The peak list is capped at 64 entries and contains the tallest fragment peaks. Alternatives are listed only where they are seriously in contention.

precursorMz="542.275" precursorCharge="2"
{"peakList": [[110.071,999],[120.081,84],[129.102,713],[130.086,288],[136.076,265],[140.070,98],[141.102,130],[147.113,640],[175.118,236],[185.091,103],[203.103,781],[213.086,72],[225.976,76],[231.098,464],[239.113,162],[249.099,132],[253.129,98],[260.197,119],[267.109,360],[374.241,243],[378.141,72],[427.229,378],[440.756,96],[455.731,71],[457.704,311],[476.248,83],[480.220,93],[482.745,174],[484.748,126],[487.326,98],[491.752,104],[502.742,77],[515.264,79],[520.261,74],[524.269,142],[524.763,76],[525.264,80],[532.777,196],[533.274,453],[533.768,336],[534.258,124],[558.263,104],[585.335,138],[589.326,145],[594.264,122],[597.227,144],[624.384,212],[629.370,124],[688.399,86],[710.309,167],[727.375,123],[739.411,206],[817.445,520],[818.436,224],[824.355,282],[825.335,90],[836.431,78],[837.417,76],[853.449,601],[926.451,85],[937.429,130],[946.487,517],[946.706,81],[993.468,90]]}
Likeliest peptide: TENDHINLK
Confidence in the match: 99%
PTMs: none
Monoisotopic mass: 1082.5356 Da
Share of listed intensity explained: 57%
Bonds covered: 8 of 8
Observed mass: 1082.535 Da
Peaks accounted for:
* 110.071 = immonium H
* 129.102 = y1-H2O
* 130.086 = y1-NH3
* 147.113 = y1
* 203.103 = a2
* 213.086 = b2-H2O
* 231.098 = b2
* 260.197 = y2
* 374.241 = y3
* 427.229 = y7²⁺
* 480.220 = internal NDHI
* 482.745 = y8-H2O²⁺
* 487.326 = y4
* 491.752 = y8²⁺
* 533.274 = parent-H2O²⁺
* 533.768 = parent-NH3²⁺
* 597.227 = b5
* 624.384 = y5
* 710.309 = b6
* 739.411 = y6
* 824.355 = b7
* 836.431 = y7-NH3
* 853.449 = y7
* 937.429 = b8

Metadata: The specimen is from Scophthalmus maximus. Sample details: material: liver lipid droplets; time: 48 hours post-injection; treatment: PBS injection (control). Proteins were proteolysed with trypsin. MS/MS on Q Exactive HF, fragmentation by HCD.